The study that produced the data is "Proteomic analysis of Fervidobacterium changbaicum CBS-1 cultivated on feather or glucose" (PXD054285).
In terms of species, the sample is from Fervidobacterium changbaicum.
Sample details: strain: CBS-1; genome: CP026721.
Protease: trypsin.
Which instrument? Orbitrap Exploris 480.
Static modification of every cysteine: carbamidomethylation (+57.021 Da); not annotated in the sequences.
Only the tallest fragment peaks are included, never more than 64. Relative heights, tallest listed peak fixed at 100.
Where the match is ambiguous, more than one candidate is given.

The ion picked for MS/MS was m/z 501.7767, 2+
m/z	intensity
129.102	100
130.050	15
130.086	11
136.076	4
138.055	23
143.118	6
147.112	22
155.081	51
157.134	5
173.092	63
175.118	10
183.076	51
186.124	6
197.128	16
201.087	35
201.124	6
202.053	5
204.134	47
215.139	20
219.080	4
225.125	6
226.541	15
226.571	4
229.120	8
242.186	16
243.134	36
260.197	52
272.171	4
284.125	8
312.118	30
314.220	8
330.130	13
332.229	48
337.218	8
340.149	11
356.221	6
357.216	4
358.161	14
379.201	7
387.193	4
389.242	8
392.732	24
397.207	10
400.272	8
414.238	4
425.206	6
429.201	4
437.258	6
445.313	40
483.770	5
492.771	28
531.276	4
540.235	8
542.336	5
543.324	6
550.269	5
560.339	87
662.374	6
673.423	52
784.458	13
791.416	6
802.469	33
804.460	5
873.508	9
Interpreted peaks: 147.11: y1+ +K; 204.13: y2+ +G; 332.23: y3+ +K; 445.31: y4+ +I; 560.34: y5+ +D; 673.42: y6+ +I; 337.22: y6++; 802.47: y7+ +E; 873.51: y8+ +A; 437.26: y8++; 201.09: b2+ +EA; 330.13: b3+ +E; 129.10: y1-H2O+; 130.09: y1-NH3+; 186.12: y2-H2O+; 314.22: y3-H2O+; 784.46: y7-H2O+; 392.73: y7-H2O++; 183.08: b2-H2O+; 312.12: b3-H2O+; 425.21: b4-H2O+; 540.24: b5-H2O+; 173.09: a2+; 492.77: precursor-H2O++; 201.12: ID-CO internal; 215.14: EI-CO internal; 225.13: EI-H2O internal; 229.12: ID internal; 242.19: IK internal; 243.13: EI internal; 340.15: EID-H2O internal; 357.22: DIK internal; 358.16: EID internal; 429.20: AEID internal
Leading candidate: EAEIDIKGK 99%
Mods: none
Chemical formula: C43H75N11O16
Calculated monoisotopic mass: 1001.5393 Da
Precursor error: -0.5 ppm
Share of listed intensity explained: 74%
From protein: 4Fe-4S dicluster domain-containing protein (CBS1_09600, A0ABX5QU33)
Residues: 457-465
Species: Fervidobacterium changbaicum
Order not shown by the fragments: none